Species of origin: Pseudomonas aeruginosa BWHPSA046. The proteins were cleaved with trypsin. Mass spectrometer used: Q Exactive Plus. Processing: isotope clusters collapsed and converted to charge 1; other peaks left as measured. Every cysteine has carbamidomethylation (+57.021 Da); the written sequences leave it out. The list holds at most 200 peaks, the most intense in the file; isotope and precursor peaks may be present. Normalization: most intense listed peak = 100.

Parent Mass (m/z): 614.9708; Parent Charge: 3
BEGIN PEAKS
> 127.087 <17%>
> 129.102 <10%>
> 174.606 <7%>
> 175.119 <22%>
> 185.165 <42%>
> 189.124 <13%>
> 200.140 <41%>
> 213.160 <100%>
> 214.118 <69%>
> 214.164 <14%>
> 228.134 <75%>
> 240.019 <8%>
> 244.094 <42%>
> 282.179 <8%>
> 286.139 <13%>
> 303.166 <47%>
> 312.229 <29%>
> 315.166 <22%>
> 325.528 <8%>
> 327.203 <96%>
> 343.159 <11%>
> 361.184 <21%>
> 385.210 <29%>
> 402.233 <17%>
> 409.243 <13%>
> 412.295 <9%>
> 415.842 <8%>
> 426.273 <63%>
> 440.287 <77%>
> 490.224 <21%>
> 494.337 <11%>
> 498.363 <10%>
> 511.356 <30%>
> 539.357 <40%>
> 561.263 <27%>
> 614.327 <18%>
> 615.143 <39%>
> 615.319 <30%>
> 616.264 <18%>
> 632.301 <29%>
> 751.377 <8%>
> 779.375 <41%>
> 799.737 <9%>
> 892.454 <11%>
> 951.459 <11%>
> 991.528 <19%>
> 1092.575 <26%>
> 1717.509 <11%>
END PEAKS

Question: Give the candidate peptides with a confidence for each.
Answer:
  AGDVVGDHTVLFAAEGER (prob. 0.99)

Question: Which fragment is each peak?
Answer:
y1: 175.119
y3: 361.184
y4: 490.224
y5: 561.263
y6: 632.301
y7: 779.375
y8: 892.454
y9: 991.528
y10: 1092.575
b3: 244.094
b4: 343.159
b10: 951.459
a4: 315.166

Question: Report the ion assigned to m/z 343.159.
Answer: The ion at m/z 343.159 is b4, corresponding to the first 4 residues (AGDV), charge 1+.

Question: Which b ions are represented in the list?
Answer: b3, b4 and b10.

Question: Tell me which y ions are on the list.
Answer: y1, y3, y4, y5, y6, y7, y8, y9 and y10.